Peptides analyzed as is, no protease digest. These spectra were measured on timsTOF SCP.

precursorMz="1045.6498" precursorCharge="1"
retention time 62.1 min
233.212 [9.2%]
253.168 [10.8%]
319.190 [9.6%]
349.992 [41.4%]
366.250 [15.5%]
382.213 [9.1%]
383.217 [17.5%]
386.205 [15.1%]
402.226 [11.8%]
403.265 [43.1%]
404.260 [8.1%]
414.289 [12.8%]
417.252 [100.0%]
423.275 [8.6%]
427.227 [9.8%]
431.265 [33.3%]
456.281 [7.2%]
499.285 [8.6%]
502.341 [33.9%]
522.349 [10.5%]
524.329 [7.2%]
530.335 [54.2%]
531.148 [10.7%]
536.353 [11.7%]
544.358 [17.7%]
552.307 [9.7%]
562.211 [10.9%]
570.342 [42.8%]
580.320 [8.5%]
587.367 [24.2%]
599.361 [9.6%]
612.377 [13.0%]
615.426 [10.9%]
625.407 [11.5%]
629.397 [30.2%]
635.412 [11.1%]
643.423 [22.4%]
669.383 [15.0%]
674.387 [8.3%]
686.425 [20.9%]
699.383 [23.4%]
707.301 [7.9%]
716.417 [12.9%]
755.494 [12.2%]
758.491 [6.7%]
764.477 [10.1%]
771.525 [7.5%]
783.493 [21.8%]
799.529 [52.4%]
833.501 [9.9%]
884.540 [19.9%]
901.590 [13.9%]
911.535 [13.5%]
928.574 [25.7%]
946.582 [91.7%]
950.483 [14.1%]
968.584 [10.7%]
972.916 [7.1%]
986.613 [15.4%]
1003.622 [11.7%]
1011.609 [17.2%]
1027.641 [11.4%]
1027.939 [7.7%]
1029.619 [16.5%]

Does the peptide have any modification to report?
No, none.

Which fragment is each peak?
629.397 is y5 | 686.425 is y6 +G | 833.501 is y7 +F | 946.582 is y8 +L | 417.252 is b4 | 530.335 is b5 +L | 643.423 is b6 +L | 799.529 is b7 +R | 928.574 is b8 +E | 499.285 is y4-NH3 | 612.377 is y5-NH3 | 669.383 is y6-NH3 | 625.407 is b6-H2O | 911.535 is b8-NH3 | 502.341 is a5 | 615.426 is a6 | 771.525 is a7 | 1027.641 is parent-H2O | 431.265 is int. LFGL

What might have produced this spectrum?
VLFGLLREV
Certainty: secure

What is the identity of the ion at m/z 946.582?
The peak at m/z 946.582 is assigned to y8, which represents the last 8 residues (LFGLLREV), charge 1+.

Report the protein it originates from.
Pre-mRNA-splicing factor ATP-dependent RNA helicase PRP16 (DHX38, Q92620), residues 663 to 671.